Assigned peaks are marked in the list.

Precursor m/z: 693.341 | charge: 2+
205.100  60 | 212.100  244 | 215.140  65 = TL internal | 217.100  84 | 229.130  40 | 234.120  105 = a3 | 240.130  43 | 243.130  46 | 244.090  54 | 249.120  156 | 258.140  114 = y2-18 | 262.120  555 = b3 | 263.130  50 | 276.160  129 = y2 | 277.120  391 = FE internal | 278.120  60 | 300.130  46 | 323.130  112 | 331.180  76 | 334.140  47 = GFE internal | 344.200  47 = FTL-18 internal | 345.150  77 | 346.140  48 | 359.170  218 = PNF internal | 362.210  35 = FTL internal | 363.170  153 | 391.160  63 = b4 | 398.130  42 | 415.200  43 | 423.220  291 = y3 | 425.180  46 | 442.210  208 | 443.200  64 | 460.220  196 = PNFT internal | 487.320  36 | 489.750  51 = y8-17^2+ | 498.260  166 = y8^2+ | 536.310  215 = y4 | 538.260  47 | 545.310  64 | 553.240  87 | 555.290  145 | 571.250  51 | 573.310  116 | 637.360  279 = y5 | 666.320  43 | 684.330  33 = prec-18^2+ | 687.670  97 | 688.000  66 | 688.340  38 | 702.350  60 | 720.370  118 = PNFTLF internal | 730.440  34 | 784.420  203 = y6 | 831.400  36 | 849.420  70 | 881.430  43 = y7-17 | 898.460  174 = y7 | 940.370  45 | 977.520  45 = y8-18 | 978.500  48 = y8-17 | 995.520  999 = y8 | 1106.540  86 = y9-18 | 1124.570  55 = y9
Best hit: GGFEPNFTLFEK
How sure: high
Molecular formula: C66H92N14O19
Bonds covered: 8 of 11
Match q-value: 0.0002
Measured neutral mass: 1384.667 Da
Specificity: one end was not made by the enzyme

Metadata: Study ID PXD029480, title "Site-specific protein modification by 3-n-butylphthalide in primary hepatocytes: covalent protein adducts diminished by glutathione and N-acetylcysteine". Species sampled: Rattus norvegicus. Cleavage enzyme: trypsin. Run on Q Exactive HF-X.